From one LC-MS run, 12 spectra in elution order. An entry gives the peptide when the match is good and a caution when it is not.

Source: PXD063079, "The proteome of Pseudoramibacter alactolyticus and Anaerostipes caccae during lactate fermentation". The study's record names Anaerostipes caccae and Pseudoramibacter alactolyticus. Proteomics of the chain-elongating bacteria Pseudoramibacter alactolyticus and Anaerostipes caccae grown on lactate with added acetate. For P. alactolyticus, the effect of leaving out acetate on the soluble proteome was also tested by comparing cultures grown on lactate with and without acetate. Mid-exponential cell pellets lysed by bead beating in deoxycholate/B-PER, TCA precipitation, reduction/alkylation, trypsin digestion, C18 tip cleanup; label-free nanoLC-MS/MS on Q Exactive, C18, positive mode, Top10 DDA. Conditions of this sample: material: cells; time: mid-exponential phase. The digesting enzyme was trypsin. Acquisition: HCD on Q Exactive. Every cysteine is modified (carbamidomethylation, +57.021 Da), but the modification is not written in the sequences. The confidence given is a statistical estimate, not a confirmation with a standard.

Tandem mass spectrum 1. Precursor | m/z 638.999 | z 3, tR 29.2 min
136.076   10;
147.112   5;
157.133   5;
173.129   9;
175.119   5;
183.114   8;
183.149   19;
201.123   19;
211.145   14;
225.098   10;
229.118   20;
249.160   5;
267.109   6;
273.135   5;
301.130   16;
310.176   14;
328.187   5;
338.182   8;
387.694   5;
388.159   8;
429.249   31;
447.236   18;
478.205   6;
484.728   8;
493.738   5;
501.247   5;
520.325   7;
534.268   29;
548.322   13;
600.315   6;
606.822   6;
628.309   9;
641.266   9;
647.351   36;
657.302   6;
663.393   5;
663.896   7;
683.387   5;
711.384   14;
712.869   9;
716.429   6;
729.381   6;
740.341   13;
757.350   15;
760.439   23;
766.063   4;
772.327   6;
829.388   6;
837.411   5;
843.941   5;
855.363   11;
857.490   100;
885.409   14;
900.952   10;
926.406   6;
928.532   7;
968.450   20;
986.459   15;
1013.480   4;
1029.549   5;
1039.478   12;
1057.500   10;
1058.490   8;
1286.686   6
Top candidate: LDVYHEQTAPLISHYK isolated at M+1
How sure: confident
Competing matches: n/a
Intensity explained: 75%
Bond coverage: 14 of 15
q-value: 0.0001
From protein: Adenylate kinase (adk, B0MGV8)
Peak identities:
857.490  y7
647.351  y5
429.249  y7^2
534.268  y4
760.439  y6
968.450  b8-H2O
229.118  b2
201.123  a2
183.149  internal-PL-CO
447.236  y3
301.130  internal-YH
757.350  b6
986.459  b8
310.176  y2
885.409  b7
211.145  internal-PL
711.384  internal-PLISHY
548.322  internal-PLISH
1039.478  b9-H2O
1057.500  b9
225.098  internal-SH
136.076  imm(Y)
900.952  y15^2
628.309  b5
484.728  b8-H2O^2
338.182  internal-ISH
928.532  y8
267.109  internal-HE
600.315  a5
1286.686  y11
273.135  internal-YH-CO
328.187  b3
147.112  y1
501.247  internal-ISHY
493.738  b8^2

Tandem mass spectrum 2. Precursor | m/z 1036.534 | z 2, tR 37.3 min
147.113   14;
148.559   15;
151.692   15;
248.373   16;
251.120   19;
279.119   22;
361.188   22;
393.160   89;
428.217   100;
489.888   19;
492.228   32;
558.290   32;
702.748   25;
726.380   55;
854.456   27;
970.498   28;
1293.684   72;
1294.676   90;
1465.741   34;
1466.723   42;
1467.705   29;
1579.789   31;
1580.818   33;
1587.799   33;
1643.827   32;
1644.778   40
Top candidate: MFNVLGDPIDN(deam)KPAPENAK isolated at M+1
How sure: possible
Competing matches: MFNVLGDPIDNKPAPENAK isolated at M+2 [possible]
The extra dalton could be deamidation or an isotope peak.
From protein: ATP synthase subunit beta (atpD, B0MFM5)
Peak identities for the leading candidate:
1294.676  y12
393.160  b3
726.380  y7
1466.723  y14
492.228  b4
558.290  y5
1579.789  y15
970.498  y18^2
854.456  y8
361.188  internal-FNV
279.119  b2
251.120  a2
147.113  y1

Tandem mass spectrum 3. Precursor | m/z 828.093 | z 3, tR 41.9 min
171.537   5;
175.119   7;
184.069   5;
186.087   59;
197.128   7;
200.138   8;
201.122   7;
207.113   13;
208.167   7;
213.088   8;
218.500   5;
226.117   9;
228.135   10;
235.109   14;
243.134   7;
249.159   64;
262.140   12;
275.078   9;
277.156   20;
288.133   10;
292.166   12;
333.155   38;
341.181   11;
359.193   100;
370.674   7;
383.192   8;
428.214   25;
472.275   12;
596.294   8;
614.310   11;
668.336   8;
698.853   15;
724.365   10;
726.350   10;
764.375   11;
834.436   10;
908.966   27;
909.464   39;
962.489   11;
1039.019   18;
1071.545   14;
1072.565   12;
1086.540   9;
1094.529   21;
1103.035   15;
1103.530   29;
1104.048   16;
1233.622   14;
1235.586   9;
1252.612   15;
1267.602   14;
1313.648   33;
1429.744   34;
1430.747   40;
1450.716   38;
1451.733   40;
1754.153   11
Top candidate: ANFANIEYKPVGDVQQYAIPDK isolated at M+2
How sure: probable
Competing matches: n/a
Intensity explained: 37%
Bond coverage: 10 of 21
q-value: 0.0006
From protein: DUF1833 domain-containing protein (ANACAC_00610, B0MAN5)
Peak identities:
359.193  y3
186.087  b2
1430.747  y13+i
333.155  b3
1429.744  y13
428.214  internal-ANIE
1039.019  y18^2
1233.622  y11
472.275  y4
262.140  y2
962.489  y8
341.181  y3-H2O
834.436  y7

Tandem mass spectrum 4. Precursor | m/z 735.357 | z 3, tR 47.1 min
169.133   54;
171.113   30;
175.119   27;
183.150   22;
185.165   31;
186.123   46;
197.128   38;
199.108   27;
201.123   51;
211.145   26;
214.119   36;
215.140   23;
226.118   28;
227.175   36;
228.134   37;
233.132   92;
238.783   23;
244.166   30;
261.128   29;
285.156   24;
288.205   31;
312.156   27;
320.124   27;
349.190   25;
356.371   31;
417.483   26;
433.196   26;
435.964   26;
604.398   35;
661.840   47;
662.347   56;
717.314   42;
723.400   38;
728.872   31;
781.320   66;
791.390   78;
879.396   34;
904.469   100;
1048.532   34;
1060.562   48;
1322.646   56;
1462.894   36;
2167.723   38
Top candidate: M(ox)LSGDFNVFDGVIETNDGKK isolated at M+2
How sure: probable
Competing matches: n/a
Intensity explained: 38%
Bond coverage: 7 of 19
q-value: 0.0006
From protein: Basic membrane protein (ANACAC_00400, B0MA26)
Peak identities:
904.469  y8
233.132  a2
791.390  y7
781.320  b7
1322.646  y12
662.347  y6
1060.562  y10
661.840  y12^2
197.128  b2-CH4SO
261.128  b2
320.124  internal-GDF

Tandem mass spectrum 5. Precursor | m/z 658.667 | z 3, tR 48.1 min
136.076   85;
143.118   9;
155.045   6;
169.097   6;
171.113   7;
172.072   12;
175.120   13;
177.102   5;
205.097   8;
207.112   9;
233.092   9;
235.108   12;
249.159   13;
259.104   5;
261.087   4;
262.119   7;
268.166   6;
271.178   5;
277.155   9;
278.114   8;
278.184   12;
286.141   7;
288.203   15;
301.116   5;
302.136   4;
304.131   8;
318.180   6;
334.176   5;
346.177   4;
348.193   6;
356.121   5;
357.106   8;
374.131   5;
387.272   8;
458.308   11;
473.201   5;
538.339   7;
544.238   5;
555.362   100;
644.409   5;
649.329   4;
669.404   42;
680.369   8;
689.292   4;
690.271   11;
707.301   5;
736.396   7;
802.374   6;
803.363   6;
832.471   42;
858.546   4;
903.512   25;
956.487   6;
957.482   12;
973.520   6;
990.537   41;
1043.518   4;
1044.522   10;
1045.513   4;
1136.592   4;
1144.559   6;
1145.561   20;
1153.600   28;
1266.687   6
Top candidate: GNSDVAYLYSAYNPAVLR isolated at M+1
How sure: confident
Competing matches: n/a
Intensity explained: 81%
Bond coverage: 16 of 17
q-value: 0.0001
From protein: Phosphoenolpyruvate-protein phosphotransferase (ptsP, B0MJA7)
Peak identities:
555.362  y5
136.076  imm(Y)
669.404  y6
832.471  y7
990.537  y9
1153.600  y10
903.512  y8
288.203  y2
249.159  internal-YL-CO
175.120  y1
235.108  internal-AY
172.072  b2
278.184  y5^2
458.308  y4
690.271  b7-NH3
277.155  internal-YL
143.118  internal-VA-CO
207.112  internal-AY-CO
387.272  y3
357.106  b4-NH3
278.114  internal-YN
171.113  internal-VA
538.339  y5-NH3
286.141  internal-DVA
348.193  internal-AYL
155.045  b2-NH3
803.363  b8-NH3
973.520  y9-NH3
1266.687  y11
169.097  internal-PA
802.374  b8-H2O
268.166  internal-PAV
374.131  b4
356.121  b4-H2O
334.176  internal-VAY
259.104  b3
271.178  y2-NH3
544.238  b6
473.201  b5
707.301  b7
302.136  internal-SDV
689.292  b7-H2O

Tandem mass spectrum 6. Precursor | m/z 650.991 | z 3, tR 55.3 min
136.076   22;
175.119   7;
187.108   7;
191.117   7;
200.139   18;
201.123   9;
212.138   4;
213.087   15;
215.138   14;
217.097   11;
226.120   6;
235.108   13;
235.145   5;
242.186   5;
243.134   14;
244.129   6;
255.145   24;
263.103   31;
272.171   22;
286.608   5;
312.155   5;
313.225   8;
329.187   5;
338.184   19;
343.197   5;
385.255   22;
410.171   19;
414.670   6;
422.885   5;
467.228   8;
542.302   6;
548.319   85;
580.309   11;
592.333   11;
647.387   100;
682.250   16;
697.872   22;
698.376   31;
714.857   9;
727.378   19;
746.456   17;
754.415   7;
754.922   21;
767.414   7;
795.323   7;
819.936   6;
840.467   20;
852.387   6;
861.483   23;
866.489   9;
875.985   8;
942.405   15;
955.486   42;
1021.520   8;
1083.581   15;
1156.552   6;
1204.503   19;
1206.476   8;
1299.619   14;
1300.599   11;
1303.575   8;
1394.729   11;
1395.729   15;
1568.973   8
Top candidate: FDFLKDYCDVVYLPR isolated at M+1
How sure: confident
Competing matches: n/a
Intensity explained: 45%
Bond coverage: 10 of 14
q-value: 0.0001
From protein: Glycerol-3-phosphate cytidylyltransferase (tagD, B0M984)
Peak identities:
647.387  y5
548.319  y4
263.103  b2
255.145  y2-NH3
861.483  y7
385.255  y3
272.171  y2
136.076  imm(Y)
1204.503  b9
410.171  b3
746.456  y6
235.108  a2
1303.575  b10
1021.520  y8
175.119  y1
244.129  internal-KD
242.186  internal-LK

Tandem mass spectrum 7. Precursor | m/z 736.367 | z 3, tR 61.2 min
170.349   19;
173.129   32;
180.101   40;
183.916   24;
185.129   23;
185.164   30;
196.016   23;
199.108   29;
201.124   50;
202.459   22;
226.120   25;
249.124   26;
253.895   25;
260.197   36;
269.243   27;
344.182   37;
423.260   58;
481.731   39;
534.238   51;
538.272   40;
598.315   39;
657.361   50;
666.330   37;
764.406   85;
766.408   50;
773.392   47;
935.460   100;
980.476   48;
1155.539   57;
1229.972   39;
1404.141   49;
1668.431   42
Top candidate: IM(ox)LGSFVLSSGYYDAYYLK isolated at M+1
How sure: probable
Competing matches: n/a
Intensity explained: 30%
Bond coverage: 6 of 18
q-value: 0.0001
From protein: Glutamyl-tRNA(Gln) amidotransferase subunit A (gatA, B0MG89)
Peak identities:
935.460  y7
764.406  b7
423.260  y3
1155.539  y9
657.361  y5
260.197  y2

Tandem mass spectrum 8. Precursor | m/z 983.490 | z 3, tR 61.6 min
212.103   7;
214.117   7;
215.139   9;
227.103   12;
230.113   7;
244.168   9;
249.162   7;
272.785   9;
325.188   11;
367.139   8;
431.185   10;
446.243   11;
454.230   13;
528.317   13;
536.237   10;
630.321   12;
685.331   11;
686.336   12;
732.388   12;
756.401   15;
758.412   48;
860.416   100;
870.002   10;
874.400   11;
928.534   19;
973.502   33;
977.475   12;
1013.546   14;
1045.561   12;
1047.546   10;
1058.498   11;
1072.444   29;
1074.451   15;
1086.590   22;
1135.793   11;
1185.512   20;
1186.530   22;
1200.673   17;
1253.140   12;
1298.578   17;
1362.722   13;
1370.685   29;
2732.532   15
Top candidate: FHNDVDTDQIIASQYLLLPNIEEMK isolated at M+2
How sure: probable
Competing matches: n/a
Intensity explained: 41%
Bond coverage: 10 of 24
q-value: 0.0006
From protein: 3-isopropylmalate dehydratase small subunit (leuD, B0MIT7)
Peak identities:
860.416  y7
973.502  y8
1072.444  b9
1086.590  y9
1185.512  b10
1298.578  b11
1362.722  y11
454.230  internal-PNIE
685.331  b12^2
874.400  b15^2
325.188  internal-LPN
536.237  y4

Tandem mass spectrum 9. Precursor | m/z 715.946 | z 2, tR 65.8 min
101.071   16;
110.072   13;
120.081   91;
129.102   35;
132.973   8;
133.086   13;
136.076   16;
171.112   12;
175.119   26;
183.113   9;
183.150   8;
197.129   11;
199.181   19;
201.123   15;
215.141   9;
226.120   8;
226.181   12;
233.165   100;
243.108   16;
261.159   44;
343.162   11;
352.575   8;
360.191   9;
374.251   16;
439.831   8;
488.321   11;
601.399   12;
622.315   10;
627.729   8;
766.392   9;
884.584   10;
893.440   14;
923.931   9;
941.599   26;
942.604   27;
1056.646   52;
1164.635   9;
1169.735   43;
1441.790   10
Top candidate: FIIDGGLLILTVR isolated at M+1
How sure: confident
Competing matches: n/a
Intensity explained: 65%
Bond coverage: 7 of 12
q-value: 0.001
From protein: Nitroreductase family protein (ANACAC_00988, B0MBG7)
Peak identities:
233.165  a2
120.081  imm(F)
1056.646  y10
261.159  b2
1169.735  y11
942.604  y9+i
175.119  y1
941.599  y9
201.123  internal-TV
601.399  y5
171.112  internal-GL
197.129  internal-LT-H2O
343.162  internal-IDGG
488.321  y4
884.584  y8
183.113  internal-TV-H2O
215.141  internal-LT

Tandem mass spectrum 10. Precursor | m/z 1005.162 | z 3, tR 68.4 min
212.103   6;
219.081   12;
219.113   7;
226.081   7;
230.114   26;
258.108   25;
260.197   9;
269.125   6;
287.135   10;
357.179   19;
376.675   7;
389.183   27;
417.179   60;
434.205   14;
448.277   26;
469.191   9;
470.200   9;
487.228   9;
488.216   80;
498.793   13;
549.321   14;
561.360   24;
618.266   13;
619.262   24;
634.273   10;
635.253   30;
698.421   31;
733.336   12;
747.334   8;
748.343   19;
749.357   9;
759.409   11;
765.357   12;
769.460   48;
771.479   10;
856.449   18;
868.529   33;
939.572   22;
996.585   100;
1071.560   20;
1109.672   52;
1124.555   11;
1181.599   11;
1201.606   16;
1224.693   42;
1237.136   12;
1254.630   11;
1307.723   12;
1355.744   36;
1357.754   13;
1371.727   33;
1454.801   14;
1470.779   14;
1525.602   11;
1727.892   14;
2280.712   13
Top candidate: ARYLTAM(ox)ADDQ(deam)AAYDELTDTLKAAHLK isolated at M+1
How sure: unlikely
Competing matches: ARYLTAM(ox)ADDQAAYDELTDTLKAAHLK isolated at M+2 [unlikely]
The extra dalton could be deamidation or an isotope peak.
Peak identities for the leading candidate:
996.585  y9
1454.801  y13
549.321  y10^2
618.266  b11-H2O^2
498.793  y9^2
260.197  y2

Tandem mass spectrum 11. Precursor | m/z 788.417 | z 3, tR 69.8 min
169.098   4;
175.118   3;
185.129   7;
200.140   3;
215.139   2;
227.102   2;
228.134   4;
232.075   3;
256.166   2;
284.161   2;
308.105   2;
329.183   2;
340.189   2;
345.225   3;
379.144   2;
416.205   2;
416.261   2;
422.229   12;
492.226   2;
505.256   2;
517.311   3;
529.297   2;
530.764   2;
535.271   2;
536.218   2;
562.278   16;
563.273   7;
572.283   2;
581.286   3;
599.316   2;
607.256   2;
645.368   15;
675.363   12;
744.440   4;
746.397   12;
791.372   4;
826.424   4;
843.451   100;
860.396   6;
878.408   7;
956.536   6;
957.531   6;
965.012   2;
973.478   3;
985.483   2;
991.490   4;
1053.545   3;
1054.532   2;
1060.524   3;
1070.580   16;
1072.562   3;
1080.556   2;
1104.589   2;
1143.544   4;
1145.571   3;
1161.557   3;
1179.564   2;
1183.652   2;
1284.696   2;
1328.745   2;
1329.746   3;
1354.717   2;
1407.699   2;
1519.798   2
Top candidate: LAACFLDSLSTLNLPAIGCGIR isolated at M+1
How sure: confident
Competing matches: n/a
Intensity explained: 81%
Bond coverage: 17 of 21
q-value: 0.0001
From protein: Alpha-1,4 glucan phosphorylase (glgP, B0M9V7)
Peak identities:
843.451  y8
562.278  y5
1070.580  y10
422.229  y8^2
746.397  y7
675.363  y6
563.273  b5
185.129  b2
878.408  b8
957.531  y9+i
860.396  b8-H2O
956.536  y9
791.372  b7
826.424  y8-NH3
169.098  internal-PA
991.490  b9
228.134  internal-LN
1053.545  y10-NH3
175.118  y1
345.225  y3
232.075  internal-AC
1060.524  b10-H2O
973.478  b9-H2O
1161.557  b11-H2O
200.140  internal-LN-CO
256.166  b3
329.183  internal-TLN
1284.696  y12
505.256  y4
536.218  internal-CFLD
1080.556  y20-H2O^2
1354.717  y13-NH3
1519.798  b14
1183.652  y11
215.139  internal-TL
965.012  y18-H2O^2
492.226  internal-ACFL
535.271  a5
379.144  internal-ACF
308.105  internal-CF
1179.564  b11

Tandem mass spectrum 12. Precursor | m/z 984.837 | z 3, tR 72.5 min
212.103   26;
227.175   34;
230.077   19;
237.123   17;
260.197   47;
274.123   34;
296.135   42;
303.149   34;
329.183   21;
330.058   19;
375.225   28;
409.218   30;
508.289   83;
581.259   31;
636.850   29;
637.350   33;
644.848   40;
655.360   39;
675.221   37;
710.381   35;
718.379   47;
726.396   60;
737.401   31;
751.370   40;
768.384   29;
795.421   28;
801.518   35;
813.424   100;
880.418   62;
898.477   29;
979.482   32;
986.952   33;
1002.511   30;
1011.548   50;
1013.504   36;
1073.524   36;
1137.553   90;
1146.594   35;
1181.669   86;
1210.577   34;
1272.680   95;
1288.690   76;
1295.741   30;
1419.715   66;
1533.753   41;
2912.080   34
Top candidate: ASHLVFASPTYN(deam)GGIFPNM(ox)ETVLLDLK isolated at M+1
How sure: probable
Competing matches: n/a
Intensity explained: 36%
Bond coverage: 11 of 26
From protein: Metallo-beta-lactamase domain protein (ANACAC_01512, B0MD69)
Peak identities:
813.424  b8
508.289  b5
1288.690  y11
726.396  b7
260.197  y2
718.379  y12^2
296.135  b3
644.848  y11^2
655.360  b6
801.518  y7
637.350  b6-H2O
409.218  b4
795.421  b8-H2O
375.225  y3
230.077  internal-N(deam)GG